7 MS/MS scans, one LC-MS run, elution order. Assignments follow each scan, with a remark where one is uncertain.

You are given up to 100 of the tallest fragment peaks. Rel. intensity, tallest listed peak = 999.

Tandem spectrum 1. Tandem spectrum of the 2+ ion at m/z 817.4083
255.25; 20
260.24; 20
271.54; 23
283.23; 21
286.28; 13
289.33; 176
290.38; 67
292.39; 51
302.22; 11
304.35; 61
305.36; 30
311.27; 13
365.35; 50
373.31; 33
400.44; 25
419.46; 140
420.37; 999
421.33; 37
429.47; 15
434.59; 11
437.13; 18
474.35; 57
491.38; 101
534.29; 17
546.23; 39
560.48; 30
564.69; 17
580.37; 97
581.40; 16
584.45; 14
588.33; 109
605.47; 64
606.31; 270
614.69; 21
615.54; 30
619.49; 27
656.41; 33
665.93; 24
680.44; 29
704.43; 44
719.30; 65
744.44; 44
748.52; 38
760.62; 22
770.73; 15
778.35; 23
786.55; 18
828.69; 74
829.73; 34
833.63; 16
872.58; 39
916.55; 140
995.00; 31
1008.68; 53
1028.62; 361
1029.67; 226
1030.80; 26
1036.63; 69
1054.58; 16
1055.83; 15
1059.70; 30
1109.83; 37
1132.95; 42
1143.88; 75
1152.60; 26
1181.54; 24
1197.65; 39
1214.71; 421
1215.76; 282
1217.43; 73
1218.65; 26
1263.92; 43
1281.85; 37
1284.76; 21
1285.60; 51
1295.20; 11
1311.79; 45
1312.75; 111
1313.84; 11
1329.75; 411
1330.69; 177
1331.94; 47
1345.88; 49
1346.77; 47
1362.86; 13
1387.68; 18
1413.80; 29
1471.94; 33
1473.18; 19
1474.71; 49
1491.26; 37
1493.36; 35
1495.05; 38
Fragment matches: 289.33 (y2); 580.37 (y4); 1028.62 (y8); 1214.71 (y10); 420.37 (b1); 491.38 (b2); 606.31 (b3); 1345.88 (b9); 1197.65 (y10-17); 474.35 (b2-17); 588.33 (b3-18); 1036.63 (b7-18); 421.33 (b1 M+1); 581.40 (y4 M+1); 1029.67 (y8 M+1); 1215.76 (y10 M+1); 1346.77 (b9 M+1)
Best match: (+304.21)-N(+0.98)ADLSTFYQNR (almost certain, 98%)
Formula: C64[13C]7H108N19[15N]O24
Error: -1.8 ppm
Observed mass: 1632.802 Da

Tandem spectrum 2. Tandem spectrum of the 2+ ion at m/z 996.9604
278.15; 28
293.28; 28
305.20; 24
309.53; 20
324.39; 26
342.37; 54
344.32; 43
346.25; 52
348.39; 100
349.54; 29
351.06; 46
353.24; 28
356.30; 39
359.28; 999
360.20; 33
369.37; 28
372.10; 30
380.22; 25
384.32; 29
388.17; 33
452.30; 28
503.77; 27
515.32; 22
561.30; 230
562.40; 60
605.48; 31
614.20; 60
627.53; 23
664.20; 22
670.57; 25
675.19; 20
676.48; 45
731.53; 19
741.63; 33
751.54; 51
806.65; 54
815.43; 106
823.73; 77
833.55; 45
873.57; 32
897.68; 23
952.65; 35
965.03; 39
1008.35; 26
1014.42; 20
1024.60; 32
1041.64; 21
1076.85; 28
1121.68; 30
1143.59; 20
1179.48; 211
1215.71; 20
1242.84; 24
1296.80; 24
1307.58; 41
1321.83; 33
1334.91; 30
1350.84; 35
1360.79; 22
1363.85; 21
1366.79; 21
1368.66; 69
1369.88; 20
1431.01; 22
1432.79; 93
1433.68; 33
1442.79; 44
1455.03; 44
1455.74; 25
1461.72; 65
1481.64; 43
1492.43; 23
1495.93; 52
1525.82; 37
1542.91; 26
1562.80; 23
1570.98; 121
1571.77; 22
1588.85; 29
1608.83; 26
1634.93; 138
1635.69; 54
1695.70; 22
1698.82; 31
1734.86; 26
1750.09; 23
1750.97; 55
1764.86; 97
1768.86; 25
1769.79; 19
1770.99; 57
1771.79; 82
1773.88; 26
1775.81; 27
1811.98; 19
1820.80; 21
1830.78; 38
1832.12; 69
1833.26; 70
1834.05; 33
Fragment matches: 359.28 (y3); 561.30 (y5); 676.48 (y6); 952.65 (y8); 1307.58 (y11); 452.30 (b1); 815.43 (b4); 1041.64 (b6); 1432.79 (b9); 1634.93 (b11); 342.37 (y3-17); 360.20 (y3 M+1); 562.40 (y5 M+1); 1433.68 (b9 M+1)
Best match: (+304.21)-FAM(+31.99)EPEEFDSDALR (highly likely, 90%)
Formula: C79[13C]7H129N20[15N]O31S
Error: -1.3 ppm
Observed mass: 1991.906 Da

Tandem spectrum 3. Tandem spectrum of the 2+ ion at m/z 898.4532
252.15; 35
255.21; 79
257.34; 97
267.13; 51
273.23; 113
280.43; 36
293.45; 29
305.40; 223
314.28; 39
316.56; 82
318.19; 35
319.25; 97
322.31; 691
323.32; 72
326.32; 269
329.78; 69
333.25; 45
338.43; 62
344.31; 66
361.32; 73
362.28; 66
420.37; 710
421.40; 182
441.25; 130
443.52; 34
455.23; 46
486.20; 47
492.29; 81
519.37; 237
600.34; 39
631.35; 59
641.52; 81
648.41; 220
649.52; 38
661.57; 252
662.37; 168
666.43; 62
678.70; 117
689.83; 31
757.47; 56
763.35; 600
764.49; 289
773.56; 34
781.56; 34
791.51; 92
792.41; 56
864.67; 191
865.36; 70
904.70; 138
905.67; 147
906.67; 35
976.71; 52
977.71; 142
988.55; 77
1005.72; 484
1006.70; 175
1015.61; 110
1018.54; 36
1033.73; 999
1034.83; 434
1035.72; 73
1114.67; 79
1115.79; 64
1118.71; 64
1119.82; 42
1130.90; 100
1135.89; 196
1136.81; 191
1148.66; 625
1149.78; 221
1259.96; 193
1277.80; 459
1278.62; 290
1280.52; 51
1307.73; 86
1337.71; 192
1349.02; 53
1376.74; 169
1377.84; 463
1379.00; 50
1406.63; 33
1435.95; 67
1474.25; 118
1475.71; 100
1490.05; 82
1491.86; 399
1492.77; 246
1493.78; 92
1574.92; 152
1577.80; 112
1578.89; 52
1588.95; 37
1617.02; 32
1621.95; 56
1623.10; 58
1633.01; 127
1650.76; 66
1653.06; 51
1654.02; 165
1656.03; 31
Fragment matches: 361.32 (y3); 791.51 (y6); 904.70 (y7); 1033.73 (y8); 1148.66 (y9); 1277.80 (y10); 1376.74 (y11); 420.37 (b1); 519.37 (b2); 648.41 (b3); 763.35 (b4); 1005.72 (b6); 1118.71 (b7); 1435.95 (b9); 1621.95 (b11); 344.31 (y3-17); 773.56 (y6-18); 1015.61 (y8-18); 421.40 (b1 M+1); 649.52 (b3 M+1); 764.49 (b4 M+1); 792.41 (y6 M+1); 1006.70 (b6 M+1); 1034.83 (y8 M+1); 1119.82 (b7 M+1); 1149.78 (y9 M+1); 1278.62 (y10 M+1); 1623.10 (b11 M+1)
Best match: (+304.21)-DVEDEILW(+31.99)VGER (more likely than not, 80%)
Observed mass: 1794.892 Da

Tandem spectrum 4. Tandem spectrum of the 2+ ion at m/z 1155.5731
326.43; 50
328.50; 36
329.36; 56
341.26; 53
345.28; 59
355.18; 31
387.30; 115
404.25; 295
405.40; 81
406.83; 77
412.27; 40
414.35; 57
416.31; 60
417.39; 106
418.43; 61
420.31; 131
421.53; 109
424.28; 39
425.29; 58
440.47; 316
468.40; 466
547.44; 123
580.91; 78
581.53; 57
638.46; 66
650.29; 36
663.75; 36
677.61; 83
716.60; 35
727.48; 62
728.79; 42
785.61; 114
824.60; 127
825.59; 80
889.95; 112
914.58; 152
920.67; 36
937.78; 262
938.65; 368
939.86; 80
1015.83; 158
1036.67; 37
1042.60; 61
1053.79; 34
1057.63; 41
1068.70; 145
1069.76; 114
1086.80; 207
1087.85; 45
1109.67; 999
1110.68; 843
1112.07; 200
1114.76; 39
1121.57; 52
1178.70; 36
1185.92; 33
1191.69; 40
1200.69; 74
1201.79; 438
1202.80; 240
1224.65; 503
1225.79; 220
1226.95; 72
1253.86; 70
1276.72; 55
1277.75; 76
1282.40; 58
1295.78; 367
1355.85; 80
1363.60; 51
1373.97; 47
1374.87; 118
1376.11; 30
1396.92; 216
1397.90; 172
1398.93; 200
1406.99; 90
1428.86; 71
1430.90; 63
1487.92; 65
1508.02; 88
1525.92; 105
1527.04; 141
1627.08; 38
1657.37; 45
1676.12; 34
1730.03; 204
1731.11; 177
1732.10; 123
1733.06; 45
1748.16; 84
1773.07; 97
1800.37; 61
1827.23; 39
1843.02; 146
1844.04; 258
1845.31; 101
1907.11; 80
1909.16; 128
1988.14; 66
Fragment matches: 404.25 (y3); 677.61 (y5); 824.60 (y6); 937.78 (y7); 1109.67 (y9); 1224.65 (y10); 1295.78 (y11); 1396.92 (y12); 1525.92 (y13); 1843.02 (y16); 468.40 (b1); 581.53 (b2); 638.46 (b3); 785.61 (b4); 914.58 (b5); 1015.83 (b6); 1086.80 (b7); 1201.79 (b8); 1373.97 (b10); 1907.11 (b14); 387.30 (y3-17); 547.44 (y4-17); 920.67 (y7-17); 1277.75 (y11-18); 1068.70 (b7-18); 1355.85 (b10-18); 440.47 (a1); 1730.03 (y15 or b13-17); 405.40 (y3 M+1); 825.59 (y6 M+1); 1069.76 (b7-18 M+1); 1087.85 (b7 M+1); 1110.68 (y9 M+1); 1202.80 (b8 M+1); 1225.79 (y10 M+1); 1397.90 (y12 M+1)
Best match: (+304.21)-YIGFETAN(+0.98)GDIFIC(+57.02)TQR (highly likely, 95%)
Formula: C96[13C]7H156N25[15N]O32S
Error: +0.5 ppm
Observed mass: 2309.132 Da

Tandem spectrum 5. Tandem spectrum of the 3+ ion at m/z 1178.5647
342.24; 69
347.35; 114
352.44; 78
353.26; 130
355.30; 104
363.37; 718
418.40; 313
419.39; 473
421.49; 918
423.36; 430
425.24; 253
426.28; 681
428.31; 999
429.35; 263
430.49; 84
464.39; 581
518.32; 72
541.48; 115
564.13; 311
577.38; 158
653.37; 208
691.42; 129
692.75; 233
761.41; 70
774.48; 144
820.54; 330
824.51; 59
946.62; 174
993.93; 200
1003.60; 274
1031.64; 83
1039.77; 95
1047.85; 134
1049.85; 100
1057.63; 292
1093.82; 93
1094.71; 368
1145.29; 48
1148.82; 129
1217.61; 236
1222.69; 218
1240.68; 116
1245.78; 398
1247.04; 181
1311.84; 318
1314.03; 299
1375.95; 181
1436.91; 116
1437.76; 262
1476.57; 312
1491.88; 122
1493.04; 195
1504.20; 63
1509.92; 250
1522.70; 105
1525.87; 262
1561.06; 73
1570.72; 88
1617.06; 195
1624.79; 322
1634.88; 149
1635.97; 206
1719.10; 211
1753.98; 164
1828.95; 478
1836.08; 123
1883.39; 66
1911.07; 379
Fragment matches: 363.37 (y3); 464.39 (y4); 577.38 (y5); 946.62 (y8); 1240.68 (y10); 1311.84 (y11); 1509.92 (y13); 1624.79 (y14); 1145.29 (y19^2); 691.42 (b4); 820.54 (b5); 1245.78 (b8); 761.41 (b10^2); 1634.88 (b11); 1222.69 (y10-18); 1491.88 (y13-18); 1617.06 (b11-18); 1753.98 (a12)
Best match: (+304.21)-TVVSEFYDEM(+15.99)IFQDPTAMM(+31.99)QQLLTTSR (less likely, 25%); alternatively (+304.21)-TVVSEFYDEM(+15.99)IFQDPTAM(+31.99)MQQLLTTSR (less likely, 15%)
Localization is not certain.
Observed mass: 3532.672 Da

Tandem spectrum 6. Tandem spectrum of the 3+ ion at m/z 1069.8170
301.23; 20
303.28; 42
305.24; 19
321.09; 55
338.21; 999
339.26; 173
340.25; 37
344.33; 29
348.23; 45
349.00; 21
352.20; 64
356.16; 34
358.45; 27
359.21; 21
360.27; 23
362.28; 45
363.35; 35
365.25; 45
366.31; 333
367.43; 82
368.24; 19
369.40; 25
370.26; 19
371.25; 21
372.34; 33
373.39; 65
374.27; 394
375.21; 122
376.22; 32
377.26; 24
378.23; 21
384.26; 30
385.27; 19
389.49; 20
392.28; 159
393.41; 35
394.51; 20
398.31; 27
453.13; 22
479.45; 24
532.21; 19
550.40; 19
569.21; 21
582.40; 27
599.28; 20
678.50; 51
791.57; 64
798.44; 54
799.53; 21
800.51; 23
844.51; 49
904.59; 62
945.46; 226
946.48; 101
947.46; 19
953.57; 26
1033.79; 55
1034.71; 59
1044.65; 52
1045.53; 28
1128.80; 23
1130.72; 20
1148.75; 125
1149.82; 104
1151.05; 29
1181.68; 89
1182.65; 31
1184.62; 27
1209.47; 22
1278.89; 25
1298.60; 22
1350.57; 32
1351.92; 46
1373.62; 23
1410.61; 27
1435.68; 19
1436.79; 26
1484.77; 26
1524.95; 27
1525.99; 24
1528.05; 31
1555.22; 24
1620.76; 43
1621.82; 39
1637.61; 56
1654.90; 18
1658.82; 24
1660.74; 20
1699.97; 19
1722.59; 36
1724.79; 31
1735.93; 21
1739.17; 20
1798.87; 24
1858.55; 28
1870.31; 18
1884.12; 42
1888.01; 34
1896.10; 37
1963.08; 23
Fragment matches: 338.21 (y2); 582.40 (y4); 798.44 (y6); 945.46 (y7); 1044.65 (y8); 1181.68 (y9); 1524.95 (y12); 392.28 (b1); 479.45 (b2); 550.40 (b3); 678.50 (b4); 791.57 (b5); 904.59 (b6); 1033.79 (b7); 1148.75 (b8); 1798.87 (b13); 1130.72 (b8-18); 393.41 (b1 M+1); 799.53 (y6 M+1); 946.48 (y7 M+1); 1045.53 (y8 M+1); 1149.82 (b8 M+1); 1182.65 (y9 M+1); 1525.99 (y12 M+1)
Best match: (+304.21)-SSAQLLEDW(+15.99)GM(+15.99)EDIDHVFSEEDYR (highly likely, 85%)
Formula: C131[13C]7H203N34[15N]O51S
Error: -0.0 ppm
Observed mass: 3206.429 Da

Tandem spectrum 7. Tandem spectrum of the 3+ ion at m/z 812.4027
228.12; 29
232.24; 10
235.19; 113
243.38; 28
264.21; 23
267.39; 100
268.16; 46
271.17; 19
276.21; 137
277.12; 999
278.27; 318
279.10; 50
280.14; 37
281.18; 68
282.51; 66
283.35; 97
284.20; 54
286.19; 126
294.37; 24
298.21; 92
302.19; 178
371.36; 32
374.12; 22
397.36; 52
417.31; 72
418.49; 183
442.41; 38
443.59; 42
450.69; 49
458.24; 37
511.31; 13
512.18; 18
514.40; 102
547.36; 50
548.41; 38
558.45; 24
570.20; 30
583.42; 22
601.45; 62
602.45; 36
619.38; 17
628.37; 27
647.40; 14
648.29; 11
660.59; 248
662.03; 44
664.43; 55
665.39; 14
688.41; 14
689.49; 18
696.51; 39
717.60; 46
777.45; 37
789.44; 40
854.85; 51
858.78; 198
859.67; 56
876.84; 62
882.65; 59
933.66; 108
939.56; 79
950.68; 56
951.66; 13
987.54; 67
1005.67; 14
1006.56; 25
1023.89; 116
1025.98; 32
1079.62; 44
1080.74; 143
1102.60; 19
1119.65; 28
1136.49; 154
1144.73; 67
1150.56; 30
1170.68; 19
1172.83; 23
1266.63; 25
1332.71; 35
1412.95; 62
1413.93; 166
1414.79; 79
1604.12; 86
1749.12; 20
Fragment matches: 276.21 (y2); 950.68 (y8); 1079.62 (y9); 1136.49 (y10); 1412.95 (y12); 418.49 (b1); 547.36 (b2); 660.59 (b3); 789.44 (b4); 1170.68 (b7); 1080.74 (b16^2); 371.36 (y3-18); 601.45 (y5-18); 933.66 (y8-17); 1119.65 (y10-17); 858.78 (b5-18); 1023.89 (b6 or b15^2); 859.67 (b5-18 M+1); 951.66 (y8 M+1)
Best match: (+304.21)-IEIESFFEGEDFS(-18.01)ETLTR (less likely, 25%); alternatively (+304.21)-IEIESFFEGED(-18.01)FSETLTR (less likely, 20%); alternatively (+304.21)-IEIESFFEGEDFSET(-18.01)LTR (less likely, 20%); alternatively (+304.21)-IEIESFFEGEDFSE(-18.01)TLTR (less likely, 10%)
Localization is not certain.
Observed mass: 2434.186 Da

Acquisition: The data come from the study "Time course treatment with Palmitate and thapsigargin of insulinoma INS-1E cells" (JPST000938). The sample analysed here came from Rattus rattus. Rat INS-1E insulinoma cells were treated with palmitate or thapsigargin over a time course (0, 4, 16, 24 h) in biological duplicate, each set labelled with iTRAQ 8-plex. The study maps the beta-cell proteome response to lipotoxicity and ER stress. Conditions of this sample: material: INS-1E insulinoma cells; strain: INS-1E. enzyme=trypsin. The instrument was LTQ Orbitrap Velos, and the fragmentation method was CID. MS2 resolution: low (0.5 m/z tolerance).